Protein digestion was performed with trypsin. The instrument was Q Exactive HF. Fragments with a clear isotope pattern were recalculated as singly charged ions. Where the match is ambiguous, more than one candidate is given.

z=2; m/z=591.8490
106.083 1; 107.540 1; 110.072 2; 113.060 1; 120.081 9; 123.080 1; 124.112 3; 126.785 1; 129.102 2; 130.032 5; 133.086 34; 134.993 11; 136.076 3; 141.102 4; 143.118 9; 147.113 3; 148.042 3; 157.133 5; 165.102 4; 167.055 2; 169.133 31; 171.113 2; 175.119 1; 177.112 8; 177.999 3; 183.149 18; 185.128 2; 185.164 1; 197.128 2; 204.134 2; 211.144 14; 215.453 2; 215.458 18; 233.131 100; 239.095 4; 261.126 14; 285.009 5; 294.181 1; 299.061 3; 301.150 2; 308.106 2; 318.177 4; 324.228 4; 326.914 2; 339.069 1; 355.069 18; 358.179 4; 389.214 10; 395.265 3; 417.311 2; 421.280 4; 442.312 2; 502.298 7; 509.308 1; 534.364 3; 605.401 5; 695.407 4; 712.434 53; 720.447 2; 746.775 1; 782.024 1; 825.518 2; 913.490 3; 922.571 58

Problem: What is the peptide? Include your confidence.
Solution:
- M[+15.9949]LPLPLIANGK (confidence 0.99)

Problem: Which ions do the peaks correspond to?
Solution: 147.113 [y1], 204.134 [y2], 318.177 [y3], 389.214 [y4], 502.298 [y5], 712.434 [y7], 825.518 [y8], 922.571 [y9], 261.126 [b2], 358.179 [b3], 129.102 [y1-H2O], 301.150 [y3-NH3], 695.407 [y7-NH3], 197.128 [b2-CH4SO], 294.181 [b3-CH4SO], 233.131 [a2], 157.133 [int IA-CO], 183.149 [int LP-CO], 185.128 [int IA], 211.144 [int LP], 324.228 [int LPL], 395.265 [int PLIA], 421.280 [int LPLP], 509.308 [int PLIAN], 534.364 [int PLPLI], 605.401 [int PLPLIA]

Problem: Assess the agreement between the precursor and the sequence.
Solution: The calculated m/z comes out at 591.8494, for an error of -0.6 ppm.

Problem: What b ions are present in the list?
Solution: b2 and b3.